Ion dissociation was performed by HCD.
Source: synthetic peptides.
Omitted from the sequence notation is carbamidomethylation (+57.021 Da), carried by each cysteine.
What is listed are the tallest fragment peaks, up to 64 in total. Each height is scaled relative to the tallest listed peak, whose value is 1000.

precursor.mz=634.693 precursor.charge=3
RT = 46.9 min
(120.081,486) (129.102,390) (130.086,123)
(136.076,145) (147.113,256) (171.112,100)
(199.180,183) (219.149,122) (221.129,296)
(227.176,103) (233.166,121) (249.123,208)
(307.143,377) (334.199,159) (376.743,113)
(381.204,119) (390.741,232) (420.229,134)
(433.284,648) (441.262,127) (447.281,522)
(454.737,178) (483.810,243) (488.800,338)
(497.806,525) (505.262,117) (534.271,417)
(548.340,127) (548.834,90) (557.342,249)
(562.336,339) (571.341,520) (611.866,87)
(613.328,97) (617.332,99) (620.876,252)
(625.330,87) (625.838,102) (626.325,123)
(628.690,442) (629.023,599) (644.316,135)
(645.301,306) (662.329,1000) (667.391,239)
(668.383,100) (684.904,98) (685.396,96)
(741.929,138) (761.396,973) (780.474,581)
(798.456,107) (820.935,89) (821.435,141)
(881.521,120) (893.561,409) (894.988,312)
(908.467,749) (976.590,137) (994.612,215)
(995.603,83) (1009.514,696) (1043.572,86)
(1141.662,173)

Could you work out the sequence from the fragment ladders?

The neutral mass calculated from the precursor m/z 634.693 and charge 3+ is 1901.057 Da.

y series, read from the C-terminus, starting from water plus a proton (19.018):
y1 147.113: +128.095 = K
y2 307.143: +160.030 = C(+57.02)
y3 420.229: +113.086 = L/I
y4 534.271: +114.042 = N
y5 662.329: +128.058 = Q
y6 761.396: +99.067 = V
y7 908.467: +147.071 = F
y8 1009.514: +101.047 = T
End of the y ladder to MH+: 892.55 = an unread stretch

b series from the N-terminal end, starting value H+ (1.007):
b2 171.112: +170.105 = maybe A + V, or G + L/I; order not shown
b ion 667.391: +496.279 = an unread stretch
b ion 780.474: +113.083 = L/I
b ion 893.561: +113.087 = L/I
b ion 994.612: +101.051 = T
b ion 1141.662: +147.050 = F

These steps get as far as <gap 170.105><gap 496.279>LLTFVQNLCK, leaving the gaps open. Leu and Ile weigh the same, so both are written L.

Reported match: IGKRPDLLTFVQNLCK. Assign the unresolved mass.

170.105 = IG (calculated 170.106)
496.279 = KRPD (calculated 496.276)
The whole peptide comes to 1901.056 Da, against 1901.057 measured.

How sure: secure, 99%
Identified fragments: 120.081: F immonium, 129.102: y1-H2O, 130.086: y1-NH3, 147.113: y1, 171.112: b2, 199.180: LL-CO internal, 219.149: b4-H2O(2+), 221.129: TF-CO internal, 227.176: LL internal, 249.123: TF internal, 307.143: y2, 334.199: b6(2+), 381.204: y6(2+), 390.741: b7(2+), 420.229: y3, 447.281: b8(2+), 454.737: y7(2+), 488.800: b9-H2O(2+), 497.806: b9(2+), 505.262: y8(2+), 534.271: y4, 562.336: b10-H2O(2+), 571.341: b10(2+), 611.866: b11-H2O(2+), 620.876: b11(2+), 628.690: prec-H2O(3+), 629.023: prec-NH3(3+), 645.301: y5-NH3, 662.329: y5, 667.391: b6, 684.904: b12(2+), 741.929: b13(2+), 761.396: y6, 780.474: b7, 893.561: b8, 894.988: y15(2+), 908.467: y7, 976.590: b9-H2O, 994.612: b9, 1009.514: y8, 1141.662: b10